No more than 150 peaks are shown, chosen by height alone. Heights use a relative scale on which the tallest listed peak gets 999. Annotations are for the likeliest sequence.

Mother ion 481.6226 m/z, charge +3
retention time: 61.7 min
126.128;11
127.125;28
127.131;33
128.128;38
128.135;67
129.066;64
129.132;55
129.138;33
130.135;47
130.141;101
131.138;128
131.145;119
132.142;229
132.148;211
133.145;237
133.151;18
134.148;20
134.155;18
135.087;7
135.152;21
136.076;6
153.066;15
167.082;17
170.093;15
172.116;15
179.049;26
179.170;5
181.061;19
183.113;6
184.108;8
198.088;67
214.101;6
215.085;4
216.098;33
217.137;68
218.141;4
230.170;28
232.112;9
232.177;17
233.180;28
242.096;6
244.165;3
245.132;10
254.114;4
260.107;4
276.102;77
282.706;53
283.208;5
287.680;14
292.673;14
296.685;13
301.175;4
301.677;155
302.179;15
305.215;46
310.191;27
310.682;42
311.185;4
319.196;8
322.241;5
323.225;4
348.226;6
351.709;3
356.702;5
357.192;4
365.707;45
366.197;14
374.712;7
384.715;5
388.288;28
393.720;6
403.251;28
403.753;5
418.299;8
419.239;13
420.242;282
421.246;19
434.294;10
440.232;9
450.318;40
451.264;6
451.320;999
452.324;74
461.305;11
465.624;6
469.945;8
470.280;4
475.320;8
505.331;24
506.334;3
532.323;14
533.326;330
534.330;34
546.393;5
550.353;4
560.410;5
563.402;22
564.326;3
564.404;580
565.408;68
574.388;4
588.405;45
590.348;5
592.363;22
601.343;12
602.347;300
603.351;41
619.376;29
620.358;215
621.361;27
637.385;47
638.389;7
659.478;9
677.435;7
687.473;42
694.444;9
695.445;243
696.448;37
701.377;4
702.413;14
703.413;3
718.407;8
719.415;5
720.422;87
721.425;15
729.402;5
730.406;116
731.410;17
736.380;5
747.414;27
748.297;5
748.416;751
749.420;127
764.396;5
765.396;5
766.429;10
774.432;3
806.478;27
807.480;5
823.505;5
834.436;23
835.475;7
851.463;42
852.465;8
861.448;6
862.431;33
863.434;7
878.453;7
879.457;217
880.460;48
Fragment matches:
451.320	y1
748.416	b4
564.404	y2
533.326	b2
602.347	b3-H2O
420.242	b1
695.445	y3
133.145	reporter ion
132.142	reporter ion
879.457	b5
620.358	b3
132.148	reporter ion
131.138	reporter ion
749.420	b4 M+1
131.145	reporter ion
730.406	b4-H2O
130.141	reporter ion
720.422	a4
452.324	y1 M+1
565.408	y2 M+1
217.137	int. ML-CO
128.135	reporter ion
198.088	int. SQ-H2O
129.132	reporter ion
282.706	y2^2
880.460	b5 M+1
130.135	reporter ion
305.215	intact tag
851.463	a5
603.351	b3-H2O M+1
128.128	reporter ion
696.448	y3 M+1
534.330	b2 M+1
127.131	reporter ion
129.138	reporter ion
862.431	b5-NH3
216.098	int. SQ
127.125	reporter ion
621.361	b3 M+1
806.478	y4-NH3
505.331	a2
592.363	a3
135.152	reporter ion
134.148	reporter ion
421.246	b1 M+1
134.155	reporter ion
133.151	reporter ion
731.410	b4-H2O M+1
721.425	a4 M+1
126.128	reporter ion
245.132	int. ML
434.294	y1-NH3
232.112	int. QM-CO
852.465	a5 M+1
677.435	y3-H2O
863.434	b5-NH3 M+1
861.448	b5-H2O
348.226	y3^2
823.505	y4
807.480	y4-NH3 M+1
546.393	y2-H2O
283.208	y2^2 M+1
260.107	int. QM
218.141	int. ML-CO M+1
506.334	a2 M+1
Potential peptides: {"[+304.2071]-DLSQMLK[+304.2071]": 0.85, "[+304.2071]-DLSQMIK[+304.2071]": 0.15}
Leucine and isoleucine cannot be told apart here.
PTMs: a TMTpro tag on the N-terminus and a TMTpro tag on K7 | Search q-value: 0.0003 | Observed mass: 1441.846 Da | Order not fixed by the main ion series: none

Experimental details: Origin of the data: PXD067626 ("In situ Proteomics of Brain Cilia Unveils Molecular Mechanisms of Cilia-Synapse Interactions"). The sample is from Mus musculus. Peptides were produced with trypsin as the protease. MS/MS fragmentation: HCD.